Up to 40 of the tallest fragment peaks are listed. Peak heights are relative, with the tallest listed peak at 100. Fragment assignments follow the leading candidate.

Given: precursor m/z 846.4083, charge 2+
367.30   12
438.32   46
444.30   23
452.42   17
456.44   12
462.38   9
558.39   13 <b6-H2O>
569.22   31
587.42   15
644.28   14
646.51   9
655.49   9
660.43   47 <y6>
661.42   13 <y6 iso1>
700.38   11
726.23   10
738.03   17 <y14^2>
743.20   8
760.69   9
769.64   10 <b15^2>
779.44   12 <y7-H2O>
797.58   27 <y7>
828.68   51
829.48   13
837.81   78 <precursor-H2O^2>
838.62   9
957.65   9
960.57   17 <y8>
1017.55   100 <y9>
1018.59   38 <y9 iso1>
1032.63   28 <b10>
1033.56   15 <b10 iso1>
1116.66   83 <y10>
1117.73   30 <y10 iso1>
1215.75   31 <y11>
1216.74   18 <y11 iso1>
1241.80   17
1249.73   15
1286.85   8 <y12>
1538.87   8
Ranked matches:
#1 GC[+57.0215]TSAVVGYHPFGGFK[+8.0142] (99%)
Monoisotopic mass: 1690.8017 Da; Cleavages seen: 9 of 15; Measured neutral mass: 1690.802 Da; Order taken from the database: G1-C2, T3-S4, P11-F15

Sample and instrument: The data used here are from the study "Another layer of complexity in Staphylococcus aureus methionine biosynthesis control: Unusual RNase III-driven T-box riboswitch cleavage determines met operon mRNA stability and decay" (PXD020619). Sample species: Staphylococcus aureus subsp. aureus str. Newman. Conditions of this sample: strain: Newman; material: cells; medium: chemically defined medium without methionine; treatment: methionine addition after methionine deprivation; dose: 10 mM methionine. Digest: trypsin. Fragments were measured at unit resolution, so match them within 0.5 m/z.